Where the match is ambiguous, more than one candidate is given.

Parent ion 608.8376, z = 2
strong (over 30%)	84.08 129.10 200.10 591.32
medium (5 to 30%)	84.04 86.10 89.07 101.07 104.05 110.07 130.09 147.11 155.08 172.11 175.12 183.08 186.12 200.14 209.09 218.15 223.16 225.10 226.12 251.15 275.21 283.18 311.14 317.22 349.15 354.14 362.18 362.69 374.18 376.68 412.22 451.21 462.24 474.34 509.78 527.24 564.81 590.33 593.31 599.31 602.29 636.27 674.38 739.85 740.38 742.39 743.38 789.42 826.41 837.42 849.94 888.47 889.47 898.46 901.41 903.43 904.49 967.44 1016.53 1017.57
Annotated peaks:
ion	m/z
y1+ +K	147.11
y2+ +K	275.21
y4+ +KA	474.34
y7+ +DEW	904.49
y8+ +L	1017.57
b2+ +AQ	200.10
y1-H2O+	129.10
y1-NH3+	130.09
y9-NH3++	564.81
b2-NH3+	183.08
a2+	172.11
E-H2O immonium	84.04
K-NH3 immonium	84.08
L/I immonium	86.10
Q immonium	101.07
First choice: AQLDEWKAKK
Est. probability: 99%
Formula: C55H89N15O16; Calculated monoisotopic mass: 1215.6612 Da; Mass error: -0.4 ppm; Backbone bonds with an ion: 5 of 9; From protein: RNA-binding protein 25 (Rbm25, B2RY56); Protein positions: 167-176; Neutral mass: 1215.661 Da; Residues the ladder does not order: A1-Q2, D4-W6, K7-A8

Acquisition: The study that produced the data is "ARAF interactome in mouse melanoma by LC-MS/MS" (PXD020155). The material is from Mus musculus. Conditions of this sample: strain: NRAS-mutated mouse melanoma cells; material: cultured melanoma cells; medium: HAM F-12 with 10% fetal bovine serum; extract: anti-ARAF immunoprecipitation, on-bead tryptic digest. Proteins were digested with trypsin. For these measurements the instrument was Q Exactive HF-X and fragmentation was done by HCD.